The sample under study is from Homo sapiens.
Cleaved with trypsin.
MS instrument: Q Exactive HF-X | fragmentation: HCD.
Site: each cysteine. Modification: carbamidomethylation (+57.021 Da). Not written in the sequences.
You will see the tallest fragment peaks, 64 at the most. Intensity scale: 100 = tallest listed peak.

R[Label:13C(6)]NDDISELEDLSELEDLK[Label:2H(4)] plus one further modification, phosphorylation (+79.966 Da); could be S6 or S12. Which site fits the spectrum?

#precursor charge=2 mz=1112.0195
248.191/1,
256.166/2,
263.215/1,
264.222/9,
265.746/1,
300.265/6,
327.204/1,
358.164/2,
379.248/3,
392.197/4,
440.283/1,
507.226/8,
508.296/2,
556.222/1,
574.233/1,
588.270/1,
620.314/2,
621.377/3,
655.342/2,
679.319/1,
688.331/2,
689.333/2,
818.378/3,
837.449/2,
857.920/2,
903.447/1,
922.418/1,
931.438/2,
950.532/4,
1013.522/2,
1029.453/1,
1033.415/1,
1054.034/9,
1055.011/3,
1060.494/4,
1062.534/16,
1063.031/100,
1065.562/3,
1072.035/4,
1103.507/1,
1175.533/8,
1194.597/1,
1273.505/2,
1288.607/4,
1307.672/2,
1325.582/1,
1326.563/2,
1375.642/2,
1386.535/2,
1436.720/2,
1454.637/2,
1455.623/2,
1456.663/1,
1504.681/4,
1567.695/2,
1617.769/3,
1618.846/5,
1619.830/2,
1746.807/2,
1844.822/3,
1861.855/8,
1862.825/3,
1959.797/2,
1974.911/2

site: S6 | peptide: R[Label:13C(6)]NDDIS[Phospho]ELEDLSELEDLK[Label:2H(4)]. With the modification on S6 there is a fit to y8+ at 950.532, y9+ at 1065.562 and y11+ at 1307.672; with it on S12 there is not.

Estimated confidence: high, 99%
Peak identities: 264.222: y2+ | 379.248: y3+ | 508.296: y4+ | 621.377: y5+ | 837.449: y7+ | 950.532: y8+ | 1065.562: y9+ | 1194.597: y10+ | 1307.672: y11+ | 1436.720: y12+ | 392.197: b3+ | 507.226: b4+ | 620.314: b5+ | 1029.453: b8+ | 1273.505: b10+ | 1844.822: b15+ | 1959.797: b16+ | 1618.846: y14-H3PO4+ | 689.333: b6-H3PO4+ | 818.378: b7-H3PO4+ | 1060.494: b9-H3PO4+ | 1175.533: b10-H3PO4+ | 588.270: b10-H3PO4++ | 1288.607: b11-H3PO4+ | 1375.642: b12-H3PO4+ | 1455.623: b12-H2O+ | 688.331: b12-H3PO4++ | 1504.681: b13-H3PO4+ | 1617.769: b14-H3PO4+ | 1746.807: b15-H3PO4+ | 1861.855: b16-H3PO4+ | 931.438: b16-H3PO4++ | 1974.911: b17-H3PO4+ | 1063.031: prec-H3PO4++ | 1103.507: prec-NH3++ | 358.164: int(LED)